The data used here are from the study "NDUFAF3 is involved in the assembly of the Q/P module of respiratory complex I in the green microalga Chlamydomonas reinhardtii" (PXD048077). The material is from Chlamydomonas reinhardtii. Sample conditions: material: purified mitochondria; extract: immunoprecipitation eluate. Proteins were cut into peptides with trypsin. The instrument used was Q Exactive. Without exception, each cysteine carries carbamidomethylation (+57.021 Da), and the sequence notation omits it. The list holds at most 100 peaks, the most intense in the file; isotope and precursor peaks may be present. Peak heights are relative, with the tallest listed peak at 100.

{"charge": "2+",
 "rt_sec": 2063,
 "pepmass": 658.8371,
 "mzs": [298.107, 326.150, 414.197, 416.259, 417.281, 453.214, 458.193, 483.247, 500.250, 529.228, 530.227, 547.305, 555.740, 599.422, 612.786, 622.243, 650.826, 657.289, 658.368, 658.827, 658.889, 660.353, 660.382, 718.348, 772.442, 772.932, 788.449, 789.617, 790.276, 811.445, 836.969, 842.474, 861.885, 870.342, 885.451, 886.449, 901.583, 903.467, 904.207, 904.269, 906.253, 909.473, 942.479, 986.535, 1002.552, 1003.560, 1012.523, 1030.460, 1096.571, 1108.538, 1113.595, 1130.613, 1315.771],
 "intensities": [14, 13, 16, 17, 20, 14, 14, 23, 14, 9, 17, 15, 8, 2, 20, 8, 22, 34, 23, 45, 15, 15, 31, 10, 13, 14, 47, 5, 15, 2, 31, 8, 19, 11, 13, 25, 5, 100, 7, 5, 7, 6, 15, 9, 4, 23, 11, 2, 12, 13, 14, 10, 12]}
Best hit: DAQVDQIMQLR
Estimated confidence: high
Other possibilities: -
Modified residues: none
Calculated monoisotopic mass: 1315.6554 Da
Precursor mass error: +3.2 ppm
Backbone bonds with an ion: 6 of 10
Source protein: Cilia- and flagella-associated protein 58 central coiled coil domain-containing protein (CHLRE_13g584400v5, A8HUA7)
Position in protein: 166-176
Observed mass: 1315.660 Da
Assignments:
b3-NH3	298.107
b4	414.197
y3	416.259
b5	529.228
y4	547.305
y6	788.449
y7-H2O	885.451
y7-NH3	886.449
y7	903.467
y8	1002.552
y9-NH3	1113.595
y9	1130.613